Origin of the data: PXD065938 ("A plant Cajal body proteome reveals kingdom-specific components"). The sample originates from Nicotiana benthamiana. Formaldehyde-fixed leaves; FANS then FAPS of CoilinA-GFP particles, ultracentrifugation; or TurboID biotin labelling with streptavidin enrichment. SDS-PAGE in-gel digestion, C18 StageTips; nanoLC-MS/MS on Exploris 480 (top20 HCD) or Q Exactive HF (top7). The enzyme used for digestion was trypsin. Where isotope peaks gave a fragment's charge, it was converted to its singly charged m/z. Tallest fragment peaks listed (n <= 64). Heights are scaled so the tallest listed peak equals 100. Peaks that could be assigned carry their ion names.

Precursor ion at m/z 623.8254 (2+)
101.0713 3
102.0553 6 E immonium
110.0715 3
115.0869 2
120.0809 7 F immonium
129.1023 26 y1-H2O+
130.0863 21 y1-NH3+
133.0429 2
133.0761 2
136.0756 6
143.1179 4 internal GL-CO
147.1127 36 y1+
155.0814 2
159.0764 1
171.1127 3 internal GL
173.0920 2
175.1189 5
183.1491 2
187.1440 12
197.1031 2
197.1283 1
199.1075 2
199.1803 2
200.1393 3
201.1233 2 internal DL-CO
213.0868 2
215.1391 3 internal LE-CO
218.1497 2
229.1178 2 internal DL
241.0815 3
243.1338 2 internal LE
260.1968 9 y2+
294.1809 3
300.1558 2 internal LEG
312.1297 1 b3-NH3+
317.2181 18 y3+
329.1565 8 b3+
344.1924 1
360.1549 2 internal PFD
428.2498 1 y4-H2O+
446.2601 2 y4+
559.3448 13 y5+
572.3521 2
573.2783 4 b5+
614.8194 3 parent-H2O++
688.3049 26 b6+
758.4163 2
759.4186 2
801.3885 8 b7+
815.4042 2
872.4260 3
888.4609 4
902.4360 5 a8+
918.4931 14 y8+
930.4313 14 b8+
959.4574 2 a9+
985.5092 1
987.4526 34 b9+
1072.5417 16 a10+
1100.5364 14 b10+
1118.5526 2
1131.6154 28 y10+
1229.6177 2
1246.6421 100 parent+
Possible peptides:
1. DGRPFDLEGLK: high
PTMs: none | Chemical formula: C55H87N15O18 | Share of listed intensity explained: 84% | Observed mass: 1245.636 Da | Order taken from the database: G2-R3, P4-F5